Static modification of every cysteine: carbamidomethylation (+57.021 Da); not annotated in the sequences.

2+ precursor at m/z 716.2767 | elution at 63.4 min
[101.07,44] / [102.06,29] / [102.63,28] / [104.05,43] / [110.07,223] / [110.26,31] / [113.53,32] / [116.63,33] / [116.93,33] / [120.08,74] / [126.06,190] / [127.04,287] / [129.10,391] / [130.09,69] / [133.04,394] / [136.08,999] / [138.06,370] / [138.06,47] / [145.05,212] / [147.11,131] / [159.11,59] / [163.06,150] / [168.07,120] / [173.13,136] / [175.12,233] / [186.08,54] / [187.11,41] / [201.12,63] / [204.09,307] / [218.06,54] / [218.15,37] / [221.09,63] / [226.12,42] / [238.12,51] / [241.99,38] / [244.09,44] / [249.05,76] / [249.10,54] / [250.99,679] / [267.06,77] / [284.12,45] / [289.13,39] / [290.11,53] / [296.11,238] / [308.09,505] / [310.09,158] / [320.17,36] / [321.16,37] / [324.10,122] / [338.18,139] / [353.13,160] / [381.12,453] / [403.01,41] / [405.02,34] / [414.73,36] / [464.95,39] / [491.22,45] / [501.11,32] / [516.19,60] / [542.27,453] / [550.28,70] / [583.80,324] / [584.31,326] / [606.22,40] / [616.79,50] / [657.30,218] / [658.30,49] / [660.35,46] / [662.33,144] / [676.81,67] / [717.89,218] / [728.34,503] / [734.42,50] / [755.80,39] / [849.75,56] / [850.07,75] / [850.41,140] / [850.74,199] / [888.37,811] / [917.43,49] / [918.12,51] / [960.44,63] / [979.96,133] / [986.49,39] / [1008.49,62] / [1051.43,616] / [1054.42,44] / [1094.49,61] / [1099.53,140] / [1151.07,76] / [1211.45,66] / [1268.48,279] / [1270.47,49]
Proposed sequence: YGCYCADGFYR (99%)
Share of listed intensity explained: 40% | Bonds covered: 9 of 10 | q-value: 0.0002 | Protein match: Inducible metalloproteinase, putative (IscW_ISCW000520, B7P7B7) | Protein positions: 72-82 | Organism: Ixodes scapularis | Measured neutral mass: 1430.539 Da | Residues whose order the peaks leave open: G8-F9
Assigned peaks: 175.12 y1 | 338.18 y2 | 542.27 y4 | 657.30 y5 | 728.34 y6 | 888.37 y7 | 1051.43 y8 | 1211.45 y9 | 606.22 y9^2+ | 1268.48 y10 | 221.09 b2 | 381.12 b3 | 320.17 y2-H2O | 321.16 y2-NH3 | 353.13 a3 | 244.09 int. ADG | 120.08 imm F | 133.04 imm C(cam) | 136.08 imm Y

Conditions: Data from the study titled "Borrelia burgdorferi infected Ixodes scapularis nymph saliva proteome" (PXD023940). Sample details: organism: Ixodes scapularis; material: saliva. Digestion was done with trypsin. Mass spectrometer: Q Exactive.